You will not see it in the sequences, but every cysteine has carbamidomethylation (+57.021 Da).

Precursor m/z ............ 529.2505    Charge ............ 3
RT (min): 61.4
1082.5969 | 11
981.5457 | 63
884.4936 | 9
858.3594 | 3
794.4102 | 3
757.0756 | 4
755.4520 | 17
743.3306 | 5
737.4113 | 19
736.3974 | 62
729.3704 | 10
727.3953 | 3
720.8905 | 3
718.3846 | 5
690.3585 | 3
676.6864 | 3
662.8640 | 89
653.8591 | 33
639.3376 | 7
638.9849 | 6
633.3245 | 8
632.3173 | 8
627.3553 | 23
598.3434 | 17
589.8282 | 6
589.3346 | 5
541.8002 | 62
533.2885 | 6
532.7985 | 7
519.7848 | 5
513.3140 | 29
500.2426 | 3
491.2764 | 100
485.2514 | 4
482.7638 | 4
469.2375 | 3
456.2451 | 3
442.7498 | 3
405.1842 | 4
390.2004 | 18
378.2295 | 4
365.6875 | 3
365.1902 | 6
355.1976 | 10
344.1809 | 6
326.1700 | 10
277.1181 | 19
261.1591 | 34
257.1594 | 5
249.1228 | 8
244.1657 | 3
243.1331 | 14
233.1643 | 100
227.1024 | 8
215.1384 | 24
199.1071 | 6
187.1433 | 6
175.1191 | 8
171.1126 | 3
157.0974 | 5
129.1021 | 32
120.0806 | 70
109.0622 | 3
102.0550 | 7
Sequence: VREDENNPFYFR, probability 90%
Modifications: none; Molecular formula: C71H100N20O22; Calculated mass: 1584.7321 Da; Mass error: -1.5 ppm; Backbone bonds with an ion: 6 of 11
Fragment annotation: Imm-E at 102.0550; b2-17^2 at 120.0806; y1 at 175.1191; y3^2 at 243.1331; y5^2 at 365.1902; y3 at 485.2514; b4 at 500.2426; y4 at 632.3173; y5 at 729.3704; b6 at 743.3306
Probably mixed in: LFEITPEKNPQLR (3+), giving b2 at 261.1591; b3 at 390.2004; y4 at 513.3140; y5 at 627.3553; y6 at 755.4520; y7 at 884.4936; y8 at 981.5457; y9 at 1082.5969

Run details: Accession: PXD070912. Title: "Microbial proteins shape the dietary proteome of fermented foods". The sample: material: tempeh; extract: SDS lysate, S-Trap tryptic peptides. Proteins were digested with trypsin. The instrument in this experiment was Orbitrap Exploris 480; ions were fragmented by HCD.